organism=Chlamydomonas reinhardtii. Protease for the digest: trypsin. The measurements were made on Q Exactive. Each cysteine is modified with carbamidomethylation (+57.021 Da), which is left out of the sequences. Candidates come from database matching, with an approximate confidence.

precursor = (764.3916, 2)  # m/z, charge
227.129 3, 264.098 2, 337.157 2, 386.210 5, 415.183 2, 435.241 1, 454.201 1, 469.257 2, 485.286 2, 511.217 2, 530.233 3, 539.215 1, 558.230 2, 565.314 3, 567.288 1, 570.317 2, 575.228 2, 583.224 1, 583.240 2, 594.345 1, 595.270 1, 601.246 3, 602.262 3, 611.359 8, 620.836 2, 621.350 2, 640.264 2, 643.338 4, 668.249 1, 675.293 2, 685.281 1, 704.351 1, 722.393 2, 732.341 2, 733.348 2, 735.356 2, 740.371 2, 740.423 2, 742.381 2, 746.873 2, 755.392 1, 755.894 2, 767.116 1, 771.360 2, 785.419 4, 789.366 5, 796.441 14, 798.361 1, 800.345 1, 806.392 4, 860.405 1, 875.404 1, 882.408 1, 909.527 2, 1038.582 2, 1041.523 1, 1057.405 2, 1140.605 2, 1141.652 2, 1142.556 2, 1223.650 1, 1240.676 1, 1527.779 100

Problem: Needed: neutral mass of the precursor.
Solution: 1526.769 Da, which is the difference m/z − 1.00728 multiplied by 2.

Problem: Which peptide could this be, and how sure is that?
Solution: {"TGETTELGQPKPGGR": "near certain"}

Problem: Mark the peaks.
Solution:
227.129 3 ?, 264.098 2 ?, 337.157 2 ?, 386.210 5 y4, 415.183 2 ?, 435.241 1 ?, 454.201 1 ?, 469.257 2 ?, 485.286 2 ?, 511.217 2 ?, 530.233 3 ?, 539.215 1 ?, 558.230 2 ?, 565.314 3 ?, 567.288 1 ?, 570.317 2 y11^2, 575.228 2 ?, 583.224 1 ?, 583.240 2 ?, 594.345 1 y6-NH3, 595.270 1 ?, 601.246 3 b6-H2O, 602.262 3 ?, 611.359 8 y6, 620.836 2 y12^2, 621.350 2 ?, 640.264 2 ?, 643.338 4 ?, 668.249 1 ?, 675.293 2 ?, 685.281 1 ?, 704.351 1 a7, 722.393 2 y7-NH3, 732.341 2 b7, 733.348 2 ?, 735.356 2 ?, 740.371 2 ?, 740.423 2 ?, 742.381 2 ?, 746.873 2 ?, 755.392 1 precursor-H2O^2, 755.894 2 precursor-H2O^2 13C, 767.116 1 ?, 771.360 2 b8-H2O, 785.419 4 ?, 789.366 5 b8, 796.441 14 y8, 798.361 1 ?, 800.345 1 ?, 806.392 4 ?, 860.405 1 ?, 875.404 1 ?, 882.408 1 ?, 909.527 2 y9, 1038.582 2 y10, 1041.523 1 ?, 1057.405 2 ?, 1140.605 2 ?, 1141.652 2 ?, 1142.556 2 b11, 1223.650 1 y12-NH3, 1240.676 1 y12, 1527.779 100 precursor

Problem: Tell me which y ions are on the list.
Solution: y4, y6, y8, y9, y10, y11 and y12.

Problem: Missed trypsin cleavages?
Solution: The peptide contains none.

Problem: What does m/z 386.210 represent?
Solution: That's y4 at m/z 386.210, in other words the last 4 residues (PGGR), charge 1+.